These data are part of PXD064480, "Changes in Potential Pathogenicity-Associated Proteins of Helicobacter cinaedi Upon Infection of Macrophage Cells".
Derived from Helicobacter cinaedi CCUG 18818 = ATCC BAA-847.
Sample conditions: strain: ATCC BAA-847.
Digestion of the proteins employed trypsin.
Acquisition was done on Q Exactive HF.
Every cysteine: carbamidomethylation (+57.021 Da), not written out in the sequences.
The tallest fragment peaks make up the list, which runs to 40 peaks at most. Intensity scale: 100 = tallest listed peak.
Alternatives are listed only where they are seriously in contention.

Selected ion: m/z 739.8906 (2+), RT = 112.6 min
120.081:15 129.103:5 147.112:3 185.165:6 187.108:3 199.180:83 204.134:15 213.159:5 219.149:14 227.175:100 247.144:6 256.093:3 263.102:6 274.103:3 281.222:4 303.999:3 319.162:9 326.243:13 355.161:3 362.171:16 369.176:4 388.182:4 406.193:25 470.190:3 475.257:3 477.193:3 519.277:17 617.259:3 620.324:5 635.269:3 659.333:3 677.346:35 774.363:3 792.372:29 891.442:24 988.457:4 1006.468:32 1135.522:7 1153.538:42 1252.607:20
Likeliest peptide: LLVFDVDGTLSDGK
Confidence: confident
Modified residues: none; Calculated monoisotopic mass: 1477.7664 Da; Explained intensity: 96%; Backbone bonds with an ion: 12 of 13; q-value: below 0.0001; Measured neutral mass: 1477.767 Da
Ions assigned:
147.112: y1
204.134: y2
319.162: y3
406.193: y4
519.277: y5
620.324: y6
677.346: y7
792.372: y8
891.442: y9
1006.468: y10
1153.538: y11
1252.607: y12
227.175: b2
326.243: b3
129.103: y1-H2O
187.108: y2-NH3
388.182: y4-H2O
659.333: y7-H2O
774.363: y8-H2O
988.457: y10-H2O
1135.522: y11-H2O
199.180: a2
185.165: LV-CO internal
213.159: LV internal
219.149: VF-CO internal
247.144: VF internal
256.093: DGT-H2O internal
263.102: FD internal
274.103: DGT internal
362.171: VFD internal
475.257: LVFD internal
120.081: immonium F